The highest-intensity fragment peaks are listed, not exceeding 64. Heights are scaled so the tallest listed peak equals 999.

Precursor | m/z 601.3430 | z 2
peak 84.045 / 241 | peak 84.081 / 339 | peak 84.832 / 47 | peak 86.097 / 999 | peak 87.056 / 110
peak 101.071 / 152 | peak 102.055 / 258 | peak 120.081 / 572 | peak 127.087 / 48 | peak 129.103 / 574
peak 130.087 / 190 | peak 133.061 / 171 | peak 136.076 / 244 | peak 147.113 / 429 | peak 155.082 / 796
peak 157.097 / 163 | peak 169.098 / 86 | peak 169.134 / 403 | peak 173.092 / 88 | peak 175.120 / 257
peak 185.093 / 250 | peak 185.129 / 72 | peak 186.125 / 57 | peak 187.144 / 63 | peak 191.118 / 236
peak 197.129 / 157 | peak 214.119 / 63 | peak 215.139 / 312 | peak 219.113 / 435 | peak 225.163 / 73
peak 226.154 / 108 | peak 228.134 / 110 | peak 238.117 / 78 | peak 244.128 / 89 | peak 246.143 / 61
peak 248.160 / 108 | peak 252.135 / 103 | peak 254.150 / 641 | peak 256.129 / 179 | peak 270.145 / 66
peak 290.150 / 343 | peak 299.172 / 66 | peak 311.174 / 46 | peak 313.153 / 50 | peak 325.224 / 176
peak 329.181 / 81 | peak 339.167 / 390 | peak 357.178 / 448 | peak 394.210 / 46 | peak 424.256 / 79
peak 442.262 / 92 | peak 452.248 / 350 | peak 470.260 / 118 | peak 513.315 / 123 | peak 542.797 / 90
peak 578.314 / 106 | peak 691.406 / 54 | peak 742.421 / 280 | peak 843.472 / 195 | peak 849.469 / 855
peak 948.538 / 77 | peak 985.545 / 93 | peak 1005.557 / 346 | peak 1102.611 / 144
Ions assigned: none made
Suggested sequence: unidentified

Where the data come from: The peptides come from proteins digested with trypsin. MS instrument: Q Exactive Plus. The peak lists were processed by MaxQuant, which moves fragments of known charge to their 1+ m/z.